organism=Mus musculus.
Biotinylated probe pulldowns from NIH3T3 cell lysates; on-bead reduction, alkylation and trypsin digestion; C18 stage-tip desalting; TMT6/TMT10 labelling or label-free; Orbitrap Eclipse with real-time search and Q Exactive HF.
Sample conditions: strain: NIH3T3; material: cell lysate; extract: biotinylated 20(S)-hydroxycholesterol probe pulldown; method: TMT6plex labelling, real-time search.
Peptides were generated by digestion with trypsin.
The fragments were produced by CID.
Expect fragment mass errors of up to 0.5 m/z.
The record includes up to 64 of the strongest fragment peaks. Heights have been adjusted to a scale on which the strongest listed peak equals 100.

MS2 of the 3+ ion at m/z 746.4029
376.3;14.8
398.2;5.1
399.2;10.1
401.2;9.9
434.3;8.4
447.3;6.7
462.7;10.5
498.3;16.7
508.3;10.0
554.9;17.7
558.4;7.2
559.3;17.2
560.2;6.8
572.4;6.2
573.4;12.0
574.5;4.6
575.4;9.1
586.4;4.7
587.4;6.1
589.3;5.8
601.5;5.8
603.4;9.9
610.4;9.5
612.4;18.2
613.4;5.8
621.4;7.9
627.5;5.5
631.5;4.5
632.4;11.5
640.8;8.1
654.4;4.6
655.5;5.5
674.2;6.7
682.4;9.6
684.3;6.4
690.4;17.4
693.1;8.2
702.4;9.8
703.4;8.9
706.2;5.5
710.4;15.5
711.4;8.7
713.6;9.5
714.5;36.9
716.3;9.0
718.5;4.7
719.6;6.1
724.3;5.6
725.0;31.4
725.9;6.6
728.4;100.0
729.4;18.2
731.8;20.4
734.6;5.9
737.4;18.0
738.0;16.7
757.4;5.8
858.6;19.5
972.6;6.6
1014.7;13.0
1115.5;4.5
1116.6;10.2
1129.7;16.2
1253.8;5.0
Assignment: [+229.1629]-AQTAHEGALN[+0.9840]GVTFYAK[+229.1629]
P(correct): 0.99
Theoretical neutral mass: 2236.1894 Da
Matched intensity: 27%
Protein's organism: Mus musculus
Order not shown by the fragments: A1-A4, H5-E6, G7-A8
Ions assigned:
| m/z | ion |
|---|---|
| 376.3 | y1 |
| 447.3 | y2 |
| 610.4 | y3 |
| 757.4 | y4 |
| 858.6 | y5 |
| 1014.7 | y7 |
| 1129.7 | y8 |
| 601.5 | b4 |
| 434.3 | b6^2 |
| 498.3 | b8^2 |
| 554.9 | b9^2 |
| 612.4 | b10^2 |
| 640.8 | b11^2 |
| 690.4 | b12^2 |
| 603.4 | b10-H2O^2 |
| 573.4 | a4 |